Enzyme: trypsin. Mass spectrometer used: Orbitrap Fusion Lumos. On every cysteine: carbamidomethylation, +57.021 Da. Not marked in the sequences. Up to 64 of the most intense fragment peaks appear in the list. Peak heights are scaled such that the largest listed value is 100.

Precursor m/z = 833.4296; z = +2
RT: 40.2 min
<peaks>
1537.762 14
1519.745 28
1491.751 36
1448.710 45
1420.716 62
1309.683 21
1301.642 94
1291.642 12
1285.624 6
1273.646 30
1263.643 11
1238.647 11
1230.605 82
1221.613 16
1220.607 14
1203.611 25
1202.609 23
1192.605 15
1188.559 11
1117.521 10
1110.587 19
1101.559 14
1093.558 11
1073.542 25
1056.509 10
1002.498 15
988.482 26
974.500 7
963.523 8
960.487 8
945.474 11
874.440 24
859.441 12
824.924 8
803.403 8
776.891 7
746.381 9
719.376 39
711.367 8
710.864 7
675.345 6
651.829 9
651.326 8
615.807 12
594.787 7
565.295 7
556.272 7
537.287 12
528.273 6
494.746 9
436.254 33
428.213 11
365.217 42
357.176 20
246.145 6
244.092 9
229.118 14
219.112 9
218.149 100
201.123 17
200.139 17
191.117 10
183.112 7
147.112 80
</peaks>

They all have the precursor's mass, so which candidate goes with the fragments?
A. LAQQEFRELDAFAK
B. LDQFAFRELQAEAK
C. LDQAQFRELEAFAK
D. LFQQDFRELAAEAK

Option C. In terms of matched b and y ions, the counts are 12 for A, 9 for B, 25 for C and 5 for D.

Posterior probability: 99%
Interpreted peaks:
  147.112 y1
  218.149 y2
  365.217 y3
  436.254 y4
  565.295 y5
  963.523 y8
  1110.587 y9
  1238.647 y10
  1309.683 y11
  719.376 y12 2+
  776.891 y13 2+
  229.118 b2
  357.176 b3
  428.213 b4
  556.272 b5
  859.441 b7
  988.482 b8
  494.746 b8 2+
  1101.559 b9
  1230.605 b10
  615.807 b10 2+
  1301.642 b11
  651.326 b11 2+
  1448.710 b12
  1519.745 b13
  200.139 y2-H2O
  1093.558 y9-NH3
  1221.613 y10-NH3
  1420.716 y12-NH3
  710.864 y12-NH3 2+
  201.123 a2
  528.273 a5
  960.487 a8
  1202.609 a10
  1273.646 a11
  1491.751 a13
  824.924 p-NH3 2+
  191.117 int. AF-CO
  219.112 int. AF
  244.092 int. DQ
  651.829 b11 2+ M+1
  711.367 y12-NH3 2+ M+1
  1203.611 a10 M+1